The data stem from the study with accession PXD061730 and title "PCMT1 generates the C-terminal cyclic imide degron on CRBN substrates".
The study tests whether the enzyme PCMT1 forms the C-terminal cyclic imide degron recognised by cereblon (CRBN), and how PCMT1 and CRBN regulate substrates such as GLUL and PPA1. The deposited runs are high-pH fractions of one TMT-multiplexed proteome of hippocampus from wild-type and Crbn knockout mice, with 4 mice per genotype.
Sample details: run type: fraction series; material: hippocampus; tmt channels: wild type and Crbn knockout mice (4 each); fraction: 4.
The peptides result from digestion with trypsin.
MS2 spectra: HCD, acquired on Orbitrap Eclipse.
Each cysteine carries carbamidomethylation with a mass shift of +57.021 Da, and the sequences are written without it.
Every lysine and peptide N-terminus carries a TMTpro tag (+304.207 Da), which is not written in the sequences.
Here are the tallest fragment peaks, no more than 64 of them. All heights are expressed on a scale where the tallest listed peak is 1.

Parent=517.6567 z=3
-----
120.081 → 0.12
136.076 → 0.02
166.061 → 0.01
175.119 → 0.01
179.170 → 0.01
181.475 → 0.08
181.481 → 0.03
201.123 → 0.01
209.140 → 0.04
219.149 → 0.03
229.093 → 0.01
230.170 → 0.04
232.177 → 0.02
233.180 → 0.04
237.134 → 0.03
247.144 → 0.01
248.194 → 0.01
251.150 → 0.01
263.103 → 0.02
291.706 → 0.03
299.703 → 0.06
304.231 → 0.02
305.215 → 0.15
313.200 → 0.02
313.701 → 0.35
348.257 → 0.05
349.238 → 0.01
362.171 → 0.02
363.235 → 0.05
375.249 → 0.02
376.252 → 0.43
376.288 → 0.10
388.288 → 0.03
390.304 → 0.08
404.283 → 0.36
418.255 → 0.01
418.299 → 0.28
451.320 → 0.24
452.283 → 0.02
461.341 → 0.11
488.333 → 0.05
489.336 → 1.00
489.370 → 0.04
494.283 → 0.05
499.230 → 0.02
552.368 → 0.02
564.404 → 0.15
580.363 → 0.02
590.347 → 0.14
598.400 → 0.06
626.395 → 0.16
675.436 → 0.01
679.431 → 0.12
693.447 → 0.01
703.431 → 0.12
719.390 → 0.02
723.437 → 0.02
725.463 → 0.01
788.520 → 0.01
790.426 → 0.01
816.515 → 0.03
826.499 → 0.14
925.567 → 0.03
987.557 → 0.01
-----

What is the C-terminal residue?
Lysine, i.e. K.

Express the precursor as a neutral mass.
1549.948 Da, where the mass equals 3 times (m/z − 1.00728).

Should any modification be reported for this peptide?
None to report.

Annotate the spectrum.
- y1 +K, 451.32
- y2 +L, 564.40
- y3 +D, 679.43
- y4 +F, 826.50
- y5 +V, 925.57
- b1 +A, 376.25
- b2 +I, 489.34
- b3 +H, 626.40
- b3++, 313.70
- b4 +V, 725.46
- b4++, 363.24
- b6 +FD, 987.56
- b6++, 494.28
- a1, 348.26
- a2, 461.34
- a3, 598.40
- HV-CO internal, 209.14
- VF-CO internal, 219.15
- HV internal, 237.13
- VF internal, 247.14
- IH internal, 251.15
- FD internal, 263.10
- VFD internal, 362.17
- HVFD internal, 499.23
- imm. F, 120.08
- intact tag, 305.22

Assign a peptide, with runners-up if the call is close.
AIHVFDLK, confident

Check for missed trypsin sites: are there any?
Zero.

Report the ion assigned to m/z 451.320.
m/z 451.320 is y1: the last residue (K), charge 1+.